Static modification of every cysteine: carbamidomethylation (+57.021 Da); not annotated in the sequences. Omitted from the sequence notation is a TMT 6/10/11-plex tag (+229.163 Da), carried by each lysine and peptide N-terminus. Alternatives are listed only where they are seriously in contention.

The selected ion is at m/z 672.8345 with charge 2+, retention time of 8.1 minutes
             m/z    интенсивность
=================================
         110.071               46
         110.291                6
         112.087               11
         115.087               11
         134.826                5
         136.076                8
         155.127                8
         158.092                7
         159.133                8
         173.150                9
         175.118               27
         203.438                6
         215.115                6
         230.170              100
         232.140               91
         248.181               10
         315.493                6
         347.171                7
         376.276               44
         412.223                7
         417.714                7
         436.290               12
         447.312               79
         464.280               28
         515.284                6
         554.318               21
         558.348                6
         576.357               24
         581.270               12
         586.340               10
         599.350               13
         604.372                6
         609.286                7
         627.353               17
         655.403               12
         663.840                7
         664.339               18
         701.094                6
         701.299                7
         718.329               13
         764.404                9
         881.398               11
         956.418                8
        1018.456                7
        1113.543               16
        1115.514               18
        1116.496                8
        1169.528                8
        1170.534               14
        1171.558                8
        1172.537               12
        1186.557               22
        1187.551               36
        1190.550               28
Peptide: PHYHSFDGR 0.99
Formula: C58[13C]4H86N17[15N]O16 | Error: -2.2 ppm | Intensity explained: 50% | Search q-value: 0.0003 | Observed mass: 1343.654 Da | Cleavage: one end was not made by the enzyme | Stretches of unproven order: S5-F6
Annotation:
- 230.170: cleaved tag
- 232.140: y2
- 110.071: imm. H
- 464.280: b2
- 175.118: y1
- 627.353: b3
- 1113.543: b7
- 1170.534: b8
- 718.329: y6
- 599.350: a3
- 436.290: a2
- 581.270: y5
- 112.087: imm. R-NH3
- 881.398: y7
- 764.404: b4
- 136.076: imm. Y
- 347.171: y3
- 1018.456: y8
- 701.299: y6-NH3
- 158.092: y1-NH3
- 663.840: precursor-H2O++
- 215.115: y2-NH3

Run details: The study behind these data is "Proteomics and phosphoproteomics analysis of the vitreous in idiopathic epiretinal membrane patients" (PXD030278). The specimen is from Homo sapiens. Recorded for this sample: material: vitreous humor. Digest: trypsin. The measurements used Orbitrap Exploris 480 as the mass spectrometer and HCD for fragmentation.